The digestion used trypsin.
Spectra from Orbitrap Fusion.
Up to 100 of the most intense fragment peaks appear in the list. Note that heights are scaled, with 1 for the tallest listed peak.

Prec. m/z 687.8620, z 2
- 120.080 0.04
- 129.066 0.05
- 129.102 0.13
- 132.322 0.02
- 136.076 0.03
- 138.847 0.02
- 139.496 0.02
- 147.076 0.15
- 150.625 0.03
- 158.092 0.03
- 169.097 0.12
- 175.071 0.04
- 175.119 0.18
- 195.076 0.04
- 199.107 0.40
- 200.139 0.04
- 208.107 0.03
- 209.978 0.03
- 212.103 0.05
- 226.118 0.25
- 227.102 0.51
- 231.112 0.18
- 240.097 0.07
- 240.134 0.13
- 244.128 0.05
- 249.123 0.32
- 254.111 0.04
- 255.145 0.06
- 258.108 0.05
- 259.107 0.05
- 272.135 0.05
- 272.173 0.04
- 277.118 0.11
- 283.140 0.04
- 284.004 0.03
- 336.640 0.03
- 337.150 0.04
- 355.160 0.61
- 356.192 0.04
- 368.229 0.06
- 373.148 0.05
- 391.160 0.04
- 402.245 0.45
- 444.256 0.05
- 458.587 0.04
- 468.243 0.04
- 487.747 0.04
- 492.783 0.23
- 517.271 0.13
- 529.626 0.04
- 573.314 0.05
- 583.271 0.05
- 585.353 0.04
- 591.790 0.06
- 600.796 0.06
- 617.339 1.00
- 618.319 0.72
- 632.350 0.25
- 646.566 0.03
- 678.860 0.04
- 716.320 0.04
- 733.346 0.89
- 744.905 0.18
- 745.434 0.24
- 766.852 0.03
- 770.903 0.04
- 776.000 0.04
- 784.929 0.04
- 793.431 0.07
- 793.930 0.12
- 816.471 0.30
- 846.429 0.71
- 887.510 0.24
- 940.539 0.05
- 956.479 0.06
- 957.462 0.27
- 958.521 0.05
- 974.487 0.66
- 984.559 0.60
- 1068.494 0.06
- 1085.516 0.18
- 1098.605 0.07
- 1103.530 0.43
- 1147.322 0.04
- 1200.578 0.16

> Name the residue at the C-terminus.
Arginine (R).

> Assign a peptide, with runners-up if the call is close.
* EFNPAAKPFTPR, very high

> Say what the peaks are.
617.339 = y5, 984.559 = y9, 249.123 = a2, 816.471 = y7, 745.434 = y6, 887.510 = y8, 492.783 = y9^2+, 175.119 = y1, 240.134 = internal PAA, 277.118 = b2, 1098.605 = y10, 255.145 = y2-NH3, 368.229 = internal PAAK, 373.148 = b3-H2O, 259.107 = b2-H2O, 444.256 = y8^2+, 678.860 = precursor-H2O^2+, 391.160 = b3, 283.140 = internal NPA, 120.080 = imm. F, 272.173 = y2, 356.192 = y3-NH3, 158.092 = y1-NH3
Apparently also in the isolation window: SSPEQLDTDLNR [z=2] - 175.071 = b2, 402.245 = y3, 517.271 = y4, 618.319 = y5, 733.346 = y6, 846.429 = y7, 974.487 = y8, 1103.530 = y9, 1200.578 = y10